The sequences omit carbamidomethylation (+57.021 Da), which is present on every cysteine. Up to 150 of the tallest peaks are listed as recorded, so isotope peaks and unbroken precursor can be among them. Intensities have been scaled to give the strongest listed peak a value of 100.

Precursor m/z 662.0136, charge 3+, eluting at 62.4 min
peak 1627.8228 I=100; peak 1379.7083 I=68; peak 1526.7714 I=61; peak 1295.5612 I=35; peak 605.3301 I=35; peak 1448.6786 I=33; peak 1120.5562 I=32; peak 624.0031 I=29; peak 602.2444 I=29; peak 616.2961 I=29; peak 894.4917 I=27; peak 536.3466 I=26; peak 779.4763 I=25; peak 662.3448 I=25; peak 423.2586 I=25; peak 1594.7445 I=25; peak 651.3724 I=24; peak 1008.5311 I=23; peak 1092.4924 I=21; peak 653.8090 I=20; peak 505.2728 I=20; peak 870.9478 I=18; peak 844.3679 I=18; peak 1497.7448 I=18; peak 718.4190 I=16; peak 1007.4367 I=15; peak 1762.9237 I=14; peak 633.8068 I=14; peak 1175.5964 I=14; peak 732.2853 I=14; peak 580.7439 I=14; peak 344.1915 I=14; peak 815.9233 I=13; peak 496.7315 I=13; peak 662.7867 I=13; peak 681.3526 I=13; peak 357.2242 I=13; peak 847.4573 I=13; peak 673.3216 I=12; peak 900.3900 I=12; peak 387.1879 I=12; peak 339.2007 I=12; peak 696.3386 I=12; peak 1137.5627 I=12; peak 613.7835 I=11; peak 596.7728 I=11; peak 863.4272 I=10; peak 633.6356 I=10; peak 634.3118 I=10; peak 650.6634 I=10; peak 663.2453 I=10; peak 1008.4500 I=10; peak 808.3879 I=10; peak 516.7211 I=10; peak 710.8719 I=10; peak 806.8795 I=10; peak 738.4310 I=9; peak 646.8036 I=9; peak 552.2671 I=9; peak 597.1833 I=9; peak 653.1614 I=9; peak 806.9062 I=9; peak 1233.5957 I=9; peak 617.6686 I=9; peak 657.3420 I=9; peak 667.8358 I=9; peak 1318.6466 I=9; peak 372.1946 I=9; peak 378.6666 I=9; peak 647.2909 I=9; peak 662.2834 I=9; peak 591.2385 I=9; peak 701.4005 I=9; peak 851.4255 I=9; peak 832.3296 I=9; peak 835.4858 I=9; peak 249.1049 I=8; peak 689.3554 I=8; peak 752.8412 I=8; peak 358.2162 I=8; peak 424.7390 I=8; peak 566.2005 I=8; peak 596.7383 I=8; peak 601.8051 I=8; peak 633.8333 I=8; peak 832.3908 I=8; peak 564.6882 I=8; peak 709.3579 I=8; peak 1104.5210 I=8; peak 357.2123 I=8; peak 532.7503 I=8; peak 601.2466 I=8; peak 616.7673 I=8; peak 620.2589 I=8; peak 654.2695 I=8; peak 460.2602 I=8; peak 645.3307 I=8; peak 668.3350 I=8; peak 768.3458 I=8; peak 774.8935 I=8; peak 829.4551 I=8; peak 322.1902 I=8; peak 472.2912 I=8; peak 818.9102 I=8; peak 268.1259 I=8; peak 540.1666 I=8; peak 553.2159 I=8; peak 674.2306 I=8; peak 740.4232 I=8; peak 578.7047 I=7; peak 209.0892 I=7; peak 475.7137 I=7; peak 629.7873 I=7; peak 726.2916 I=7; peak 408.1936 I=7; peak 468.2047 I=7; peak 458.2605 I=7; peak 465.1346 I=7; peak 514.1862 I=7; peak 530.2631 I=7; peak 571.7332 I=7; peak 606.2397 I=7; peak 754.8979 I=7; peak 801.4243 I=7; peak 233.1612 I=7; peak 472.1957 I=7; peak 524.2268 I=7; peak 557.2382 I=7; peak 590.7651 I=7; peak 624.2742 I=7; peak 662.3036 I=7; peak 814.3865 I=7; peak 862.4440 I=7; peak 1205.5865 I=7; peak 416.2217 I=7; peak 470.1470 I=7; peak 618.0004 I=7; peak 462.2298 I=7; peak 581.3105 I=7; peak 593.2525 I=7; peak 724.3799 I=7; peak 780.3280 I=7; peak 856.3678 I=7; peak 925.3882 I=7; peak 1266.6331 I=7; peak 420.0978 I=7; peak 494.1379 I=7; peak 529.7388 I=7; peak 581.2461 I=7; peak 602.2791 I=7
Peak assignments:
  423.2586 y3 +YIK
  536.3466 y4 +L
  651.3724 y5 +D
  779.4763 y6 +K
  894.4917 y7 +D
  1008.5311 y8 +N
  1137.5627 y9 +E
  1266.6331 y10 +E
  633.8068 y10++
  1379.7083 y11 +L
  1526.7714 y12 +F
  1627.8228 y13 +T
  870.9478 y14++ +L
  357.2123 b3 +DKL
  458.2605 b4 +T
  605.3301 b5 +F
  718.4190 b6 +L
  847.4573 b7 +E
  1205.5865 b10 +END
  1448.6786 b12 +KD
  1120.5562 y9-NH3
  681.3526 y11-H2O++
  754.8979 y12-H2O++
  862.4440 y14-NH3++
  339.2007 b3-H2O
  701.4005 b6-NH3
  829.4551 b7-H2O
  634.3118 y10++ iso1
Best hit: DKLTFLEENDKDLYIK
ID confidence: very strong
Alternatives: none
PTMs: none
Elemental formula: C90H142N20O30

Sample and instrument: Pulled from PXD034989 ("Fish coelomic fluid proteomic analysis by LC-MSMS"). The digesting enzyme was trypsin. MS instrument: timsTOF Pro.